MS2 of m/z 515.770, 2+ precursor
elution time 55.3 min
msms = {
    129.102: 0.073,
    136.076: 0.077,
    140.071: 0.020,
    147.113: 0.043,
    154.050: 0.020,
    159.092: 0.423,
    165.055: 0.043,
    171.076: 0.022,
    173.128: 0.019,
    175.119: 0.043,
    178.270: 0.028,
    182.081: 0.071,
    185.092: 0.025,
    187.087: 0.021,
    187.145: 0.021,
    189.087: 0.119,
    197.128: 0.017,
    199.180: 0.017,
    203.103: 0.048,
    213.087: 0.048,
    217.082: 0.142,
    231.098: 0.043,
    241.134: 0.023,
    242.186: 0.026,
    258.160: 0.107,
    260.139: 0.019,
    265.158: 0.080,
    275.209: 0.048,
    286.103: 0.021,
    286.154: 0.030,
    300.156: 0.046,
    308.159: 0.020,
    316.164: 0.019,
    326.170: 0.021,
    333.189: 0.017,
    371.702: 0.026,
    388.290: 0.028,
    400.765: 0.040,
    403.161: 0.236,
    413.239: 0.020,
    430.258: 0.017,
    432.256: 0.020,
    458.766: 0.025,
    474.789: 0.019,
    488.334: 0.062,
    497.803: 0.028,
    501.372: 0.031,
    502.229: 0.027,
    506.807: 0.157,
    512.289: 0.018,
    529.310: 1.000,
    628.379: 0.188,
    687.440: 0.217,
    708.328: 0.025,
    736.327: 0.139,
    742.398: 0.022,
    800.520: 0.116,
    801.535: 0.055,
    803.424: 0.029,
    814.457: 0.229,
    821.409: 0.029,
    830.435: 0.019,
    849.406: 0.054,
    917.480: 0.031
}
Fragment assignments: y1+ +R 175.119 | y3+ +SA 333.189 | y4+ +V 432.256 | y5+ +P 529.310 | y5++ 265.158 | y6+ +V 628.379 | y7+ +W 814.457 | b2+ +SE 217.082 | b3+ +W 403.161 | b4+ +V 502.229 | y3-NH3+ 316.164 | a2+ 189.087 | VP internal 197.128 | WV-CO internal 258.160 | WV internal 286.154 | W immonium 159.092
Peptide call: SEWVPVSAR [high]
Monoisotopic mass: 1029.5243 Da
Intensity explained: 57%
Backbone bonds with an ion: 6 of 8
Organism: Homo sapiens
Precursor neutral mass: 1029.525 Da
Order taken from the database: S1-E2, S7-A8

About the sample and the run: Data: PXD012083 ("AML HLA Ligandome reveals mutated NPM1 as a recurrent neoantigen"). Organism(s): Homo sapiens. Conditions of this sample: clinical group: acute myeloid leukemia; extract: HLA-bound peptides (immunoprecipitation). Sample preparation did not include digestion with a protease. Fragmentation was done with HCD.